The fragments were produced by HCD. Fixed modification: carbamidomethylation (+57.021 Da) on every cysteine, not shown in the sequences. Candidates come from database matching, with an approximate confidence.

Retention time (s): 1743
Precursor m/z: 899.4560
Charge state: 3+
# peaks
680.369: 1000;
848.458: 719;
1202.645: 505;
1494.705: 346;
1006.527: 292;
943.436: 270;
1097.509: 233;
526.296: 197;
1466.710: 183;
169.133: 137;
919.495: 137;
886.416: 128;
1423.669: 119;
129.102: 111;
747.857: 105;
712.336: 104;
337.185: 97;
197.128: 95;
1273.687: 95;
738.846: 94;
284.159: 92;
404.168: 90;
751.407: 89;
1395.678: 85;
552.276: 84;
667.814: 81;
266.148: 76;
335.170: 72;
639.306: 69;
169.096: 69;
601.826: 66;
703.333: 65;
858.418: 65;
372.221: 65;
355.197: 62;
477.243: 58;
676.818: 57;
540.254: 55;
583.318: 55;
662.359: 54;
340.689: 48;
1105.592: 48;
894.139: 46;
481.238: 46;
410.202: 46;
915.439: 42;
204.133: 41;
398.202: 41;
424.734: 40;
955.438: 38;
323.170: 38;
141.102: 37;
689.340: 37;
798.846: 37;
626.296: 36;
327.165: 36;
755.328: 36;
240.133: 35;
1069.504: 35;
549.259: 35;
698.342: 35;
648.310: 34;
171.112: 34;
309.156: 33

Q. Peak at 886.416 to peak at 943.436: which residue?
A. Peak-to-peak difference 57.020; matches glycine (G), residue mass 57.021.

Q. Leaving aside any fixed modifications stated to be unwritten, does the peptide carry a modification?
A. No, there is none to report.

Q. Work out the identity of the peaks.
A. 204.13 (y2), 372.22 (y4), 526.30 (y6), 583.32 (y7), 680.37 (y8), 340.69 (y8^2+), 751.41 (y9), 848.46 (y10), 424.73 (y10^2+), 919.50 (y11), 1006.53 (y12), 1105.59 (y13), 1202.65 (y14), 601.83 (y14^2+), 1273.69 (y15), 404.17 (b3), 886.42 (b9), 943.44 (b10), 1097.51 (b12), 549.26 (b12^2+), 648.31 (b14^2+), 676.82 (b15^2+), 1423.67 (b16), 712.34 (b16^2+), 1494.71 (b17), 747.86 (b17^2+), 129.10 (y1-H2O), 355.20 (y4-NH3), 327.17 (b6-H2O^2+), 540.25 (b12-H2O^2+), 639.31 (b14-H2O^2+), 667.81 (b15-H2O^2+), 703.33 (b16-H2O^2+), 738.85 (b17-H2O^2+), 858.42 (a9), 915.44 (a10), 1395.68 (a16), 1466.71 (a17), 141.10 (int AP-CO), 169.10 (int AP), 169.13 (int PV-CO), 171.11 (int LG), 197.13 (int PV), 240.13 (int AAP), 266.15 (int PAP), 284.16 (int PVS), 309.16 (int GPGP), 323.17 (int PAPG), 337.19 (int APAP), 398.20 (int PTGAA), 410.20 (int PGPTG), 477.24 (int PAPGPG), 481.24 (int PGPTGA)

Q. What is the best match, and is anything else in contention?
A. SCRPLGSGAGPGPTGAAPVSAPAPGPGPAGK (prob. 0.99)

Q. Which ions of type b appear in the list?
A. b3, b9, b10, b12, b14, b15, b16 and b17.

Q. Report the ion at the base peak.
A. The peak at m/z 680.369 comes from y8, that is, the last 8 residues (PGPGPAGK), charge 1+.